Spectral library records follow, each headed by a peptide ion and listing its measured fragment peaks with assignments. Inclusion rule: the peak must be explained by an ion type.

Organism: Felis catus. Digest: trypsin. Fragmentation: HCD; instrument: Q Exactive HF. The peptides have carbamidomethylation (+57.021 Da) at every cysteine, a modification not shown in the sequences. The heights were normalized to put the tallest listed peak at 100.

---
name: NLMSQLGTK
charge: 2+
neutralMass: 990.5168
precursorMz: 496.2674
productMz: [764.397, 633.357, 418.266, 359.175, 347.139, 305.183, 248.162, 228.134, 216.098, 201.125, 200.139, 147.113, 130.087, 129.103, 104.053, 101.071, 87.056, 86.097, 84.081, 84.045]
I: [27.03, 27.95, 17.64, 4.78, 6.59, 21.01, 7.41, 15.39, 7.23, 5.17, 100.00, 16.75, 7.56, 26.00, 18.08, 13.77, 6.02, 63.72, 17.29, 4.46]
annotation: ["y7", "y6", "y4", "b3", "MSQ internal", "y3", "y2", "b2", "SQ internal", "y4-NH3²⁺", "a2", "y1", "y1-NH3", "y1-H2O", "imm. M", "imm. Q", "a1", "imm. L/I", "imm. K-NH3", "imm. Q-NH3"]
How sure: 0.99

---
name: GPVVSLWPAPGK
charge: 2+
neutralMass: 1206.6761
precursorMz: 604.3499
productMz: [954.545, 855.471, 655.356, 469.278, 372.225, 355.178, 301.187, 283.177, 254.150, 226.155, 204.134, 201.123, 159.092, 155.082, 147.113, 130.086, 129.103, 127.087, 86.097, 84.081]
I: [8.62, 12.78, 13.61, 48.29, 7.64, 5.96, 89.50, 7.68, 42.85, 20.40, 10.64, 7.91, 17.88, 100.00, 26.37, 11.72, 27.25, 44.34, 54.25, 16.71]
annotation: ["y9", "y8", "y6", "y5", "y4", "WPA internal", "y3", "y3-H2O", "b3", "a3", "y2", "SL internal", "imm. W", "b2", "y1", "y1-NH3", "y1-H2O", "a2", "imm. L/I", "imm. K-NH3"]
How sure: 0.99